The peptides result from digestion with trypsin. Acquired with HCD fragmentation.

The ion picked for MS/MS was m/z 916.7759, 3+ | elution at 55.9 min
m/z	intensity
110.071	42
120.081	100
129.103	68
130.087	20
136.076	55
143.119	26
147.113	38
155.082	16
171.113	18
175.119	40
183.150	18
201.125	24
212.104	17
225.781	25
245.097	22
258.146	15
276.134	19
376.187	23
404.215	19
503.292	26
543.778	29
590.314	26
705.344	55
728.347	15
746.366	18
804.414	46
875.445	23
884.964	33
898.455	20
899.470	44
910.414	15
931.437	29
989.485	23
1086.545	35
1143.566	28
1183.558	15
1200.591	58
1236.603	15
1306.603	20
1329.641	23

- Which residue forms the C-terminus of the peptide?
  K (lysine).

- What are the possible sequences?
  AVGSTGMAAGQFLDLEGGPNAVDSVQEK [secure]

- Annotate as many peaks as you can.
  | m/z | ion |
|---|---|
| 120.081 | imm. F |
| 129.103 | y1-H2O |
| 130.087 | y1-NH3 |
| 143.119 | a2 |
| 147.113 | y1 |
| 155.082 | int(GP) |
| 171.113 | b2 |
| 212.104 | int(PN) |
| 258.146 | y2-H2O |
| 276.134 | int(QF) |
| 376.187 | int(FLD) |
| 404.215 | y3 |
| 503.292 | y4 |
| 543.778 | y10(2+) |
| 590.314 | y5 |
| 705.344 | y6 |
| 728.347 | b9-H2O |
| 804.414 | y7 |
| 875.445 | y8 |
| 931.437 | b11 |
| 989.485 | y9 |
| 1086.545 | y10 |
| 1143.566 | y11 |
| 1183.558 | y12-NH3 |
| 1200.591 | y12 |
| 1306.603 | b14 |
| 1329.641 | y13 |

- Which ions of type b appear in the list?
  b2, b11 and b14.

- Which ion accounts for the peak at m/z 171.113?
  It is b2 at m/z 171.113: the first 2 residues (AV), charge 1+.

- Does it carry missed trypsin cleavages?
  No.

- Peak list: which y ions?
  y1, y3, y4, y5, y6, y7, y8, y9, y10, y11, y12 and y13.